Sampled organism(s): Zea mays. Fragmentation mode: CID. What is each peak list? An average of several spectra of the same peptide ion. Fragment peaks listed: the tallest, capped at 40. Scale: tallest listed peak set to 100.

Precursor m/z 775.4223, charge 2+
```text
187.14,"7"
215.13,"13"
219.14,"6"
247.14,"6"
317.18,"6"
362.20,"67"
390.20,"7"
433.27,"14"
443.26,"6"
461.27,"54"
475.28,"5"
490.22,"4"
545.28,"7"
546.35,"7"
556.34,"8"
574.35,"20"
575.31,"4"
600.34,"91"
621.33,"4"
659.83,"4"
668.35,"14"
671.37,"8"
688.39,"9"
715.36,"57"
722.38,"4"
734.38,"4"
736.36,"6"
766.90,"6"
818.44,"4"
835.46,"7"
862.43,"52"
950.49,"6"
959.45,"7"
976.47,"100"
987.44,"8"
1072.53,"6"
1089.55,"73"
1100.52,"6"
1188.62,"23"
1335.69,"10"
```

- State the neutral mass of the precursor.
  Result 1548.830 Da; calc: (m/z − 1.00728) × 2.

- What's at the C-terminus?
  Arginine, symbol R.

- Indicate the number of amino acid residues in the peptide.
  13 residues.

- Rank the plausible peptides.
  TLFVINFDPINTR
Probability: 99%
Alternatives: none

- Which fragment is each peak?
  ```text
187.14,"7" a2
215.13,"13" b2
219.14,"6" int(FV-CO)
247.14,"6" int(FV)
317.18,"6" ?
362.20,"67" b3
390.20,"7" y3
433.27,"14" a4
443.26,"6" b4-H2O
461.27,"54" b4
475.28,"5" ?
490.22,"4" int(INFD)
545.28,"7" y9²⁺
546.35,"7" a5
556.34,"8" b5-H2O
574.35,"20" b5
575.31,"4" ?
600.34,"91" y5
621.33,"4" ?
659.83,"4" y11-NH3²⁺
668.35,"14" y11²⁺
671.37,"8" b6-NH3
688.39,"9" b6
715.36,"57" y6
722.38,"4" ?
734.38,"4" ?
736.36,"6" ?
766.90,"6" p-NH3²⁺
818.44,"4" b7-NH3
835.46,"7" b7
862.43,"52" y7
950.49,"6" b8
959.45,"7" y8-NH3
976.47,"100" y8
987.44,"8" ?
1072.53,"6" y9-NH3
1089.55,"73" y9
1100.52,"6" ?
1188.62,"23" y10
1335.69,"10" y11
```

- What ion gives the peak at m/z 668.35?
  The signal at m/z 668.35 is annotated y11²⁺: the last 11 residues (FVINFDPINTR), charge 2+.

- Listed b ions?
  b2, b3, b4, b5, b6, b7 and b8.

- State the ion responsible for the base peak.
  The peak at m/z 976.47 belongs to y8, i.e. the last 8 residues (NFDPINTR), charge 1+.

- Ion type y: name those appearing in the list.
  y3, y5, y6, y7, y8, y9, y10 and y11.